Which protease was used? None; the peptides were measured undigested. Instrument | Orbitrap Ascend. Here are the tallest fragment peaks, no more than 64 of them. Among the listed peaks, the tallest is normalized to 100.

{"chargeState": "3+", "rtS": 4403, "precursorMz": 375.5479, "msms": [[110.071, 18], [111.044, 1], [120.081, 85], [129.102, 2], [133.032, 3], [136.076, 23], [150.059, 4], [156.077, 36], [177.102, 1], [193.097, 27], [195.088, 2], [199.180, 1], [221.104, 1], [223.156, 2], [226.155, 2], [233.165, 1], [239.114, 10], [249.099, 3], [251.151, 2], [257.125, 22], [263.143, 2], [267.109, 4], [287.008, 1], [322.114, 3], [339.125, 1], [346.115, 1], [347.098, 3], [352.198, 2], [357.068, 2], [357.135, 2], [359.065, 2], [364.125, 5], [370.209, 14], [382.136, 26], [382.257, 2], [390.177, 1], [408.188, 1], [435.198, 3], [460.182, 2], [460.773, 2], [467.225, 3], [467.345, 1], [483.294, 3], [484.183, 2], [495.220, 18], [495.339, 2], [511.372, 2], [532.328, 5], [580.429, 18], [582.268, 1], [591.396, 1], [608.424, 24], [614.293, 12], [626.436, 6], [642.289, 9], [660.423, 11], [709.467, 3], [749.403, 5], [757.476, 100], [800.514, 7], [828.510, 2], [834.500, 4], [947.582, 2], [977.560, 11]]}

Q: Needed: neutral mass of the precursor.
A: 1123.622 Da, obtained as 3 × (m/z − 1.00728).

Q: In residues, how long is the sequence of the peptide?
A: Length: 9 residues.

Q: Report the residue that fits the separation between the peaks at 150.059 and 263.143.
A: The spacing of 113.084 matches leucine or isoleucine (L/I), whose residue mass is 113.084.

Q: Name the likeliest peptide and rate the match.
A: FGYPKRLIM
How sure: very strong, 99%
Other contenders: none

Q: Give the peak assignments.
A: 150.059 y1 +M, 263.143 y2 +I, 532.328 y4 +RL, 660.423 y5 +K, 757.476 y6 +P, 460.773 y7++ +Y, 977.560 y8 +G, 749.403 b6, 177.102 a2, 226.155 int(PK), 382.257 int(PKR), 495.339 int(PKRL), 511.372 int(KRLI), 608.424 int(PKRLI), 120.081 imm(F), 136.076 imm(Y)
Probable co-eluting peptide: DEHLFIITH, charge 3, m/z 375.53; its peaks: 156.077 y1, 257.125 y2, 370.209 y3, 382.136 b3, 483.294 y4, 495.220 b4, 642.289 b5